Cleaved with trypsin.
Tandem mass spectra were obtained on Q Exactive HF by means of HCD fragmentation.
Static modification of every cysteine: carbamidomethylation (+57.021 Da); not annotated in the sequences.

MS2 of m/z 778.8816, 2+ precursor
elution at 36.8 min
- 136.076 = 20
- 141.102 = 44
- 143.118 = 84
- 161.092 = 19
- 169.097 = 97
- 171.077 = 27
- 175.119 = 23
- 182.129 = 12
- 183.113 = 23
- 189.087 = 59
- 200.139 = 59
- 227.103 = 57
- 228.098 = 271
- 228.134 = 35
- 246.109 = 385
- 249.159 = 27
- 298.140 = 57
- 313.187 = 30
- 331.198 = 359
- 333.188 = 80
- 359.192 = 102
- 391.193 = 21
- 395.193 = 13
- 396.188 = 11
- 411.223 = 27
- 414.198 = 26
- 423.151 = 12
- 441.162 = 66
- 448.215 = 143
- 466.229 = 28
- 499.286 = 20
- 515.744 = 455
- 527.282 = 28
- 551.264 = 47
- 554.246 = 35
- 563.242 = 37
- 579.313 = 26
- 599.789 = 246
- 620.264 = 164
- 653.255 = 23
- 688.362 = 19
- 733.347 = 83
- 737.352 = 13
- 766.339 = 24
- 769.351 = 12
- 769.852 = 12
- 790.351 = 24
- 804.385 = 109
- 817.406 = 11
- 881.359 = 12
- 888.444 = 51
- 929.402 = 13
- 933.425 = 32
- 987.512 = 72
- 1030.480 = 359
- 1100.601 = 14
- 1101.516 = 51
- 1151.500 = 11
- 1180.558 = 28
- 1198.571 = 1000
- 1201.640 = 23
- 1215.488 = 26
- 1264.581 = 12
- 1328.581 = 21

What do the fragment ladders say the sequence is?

In neutral form, the 2+ precursor at m/z 778.8816 has a mass of 1555.749 Da.

y series, reading in from the C-terminus, initial value water plus a proton (19.018):
y1 175.119: +156.101 = R
y3 333.188: +158.069 = maybe A + S, or G + T; order not shown
y4 448.215: +115.027 = D
y5 563.242: +115.027 = tentatively D
y6 620.264: +57.022 = G
y7 733.347: +113.083 = L/I
y8 804.385: +71.038 = A
y9 933.425: +129.040 = E
y10 1030.480: +97.055 = P
y11 1101.516: +71.036 = A
y12 1198.571: +97.055 = P
Spacing between the final y ion and MH+: 358.18 = an unresolved gap

b ladder from the N-terminus, baseline proton = 1.007:
b2 189.087: +188.080 = maybe G + M, or S + T; order not shown
b3 246.109: +57.022 = G
b4 359.192: +113.083 = L/I
b6 527.282: +168.090 = maybe A + P; order not shown

So far the sequence reads [gap 188.080]GLPAPEALG[gap 115.027]D[gap 158.069]R, with masses in place of the unread parts. I and L are not distinguished.

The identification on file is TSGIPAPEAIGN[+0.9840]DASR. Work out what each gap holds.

188.080 = TS (calculated 188.080)
115.027 = N[+0.9840] (calculated 115.027)
158.069 = AS (calculated 158.069)
Its calculated mass is 1555.748 Da, and the precursor gives 1555.749.

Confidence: confident
Fragment assignments: 141.102 (int PA-CO), 161.092 (a(2)), 169.097 (int PA), 171.077 (b(2)-H2O), 175.119 (y(1)), 189.087 (b(2)), 227.103 (int PE), 228.098 (b(3)-H2O), 246.109 (b(3)), 298.140 (int APE), 331.198 (a(4)), 333.188 (y(3)), 359.192 (b(4)), 395.193 (int PAPE), 411.223 (int PEAI), 448.215 (y(4)), 466.229 (int PAPEA), 499.286 (a(6)), 515.744 (y(10) 2+), 527.282 (b(6)), 551.264 (y(11) 2+), 563.242 (y(5)), 579.313 (int PAPEAI), 599.789 (y(12) 2+), 620.264 (y(6)), 733.347 (y(7)), 804.385 (y(8)), 933.425 (y(9)), 1030.480 (y(10)), 1101.516 (y(11)), 1180.558 (y(12)-H2O), 1198.571 (y(12))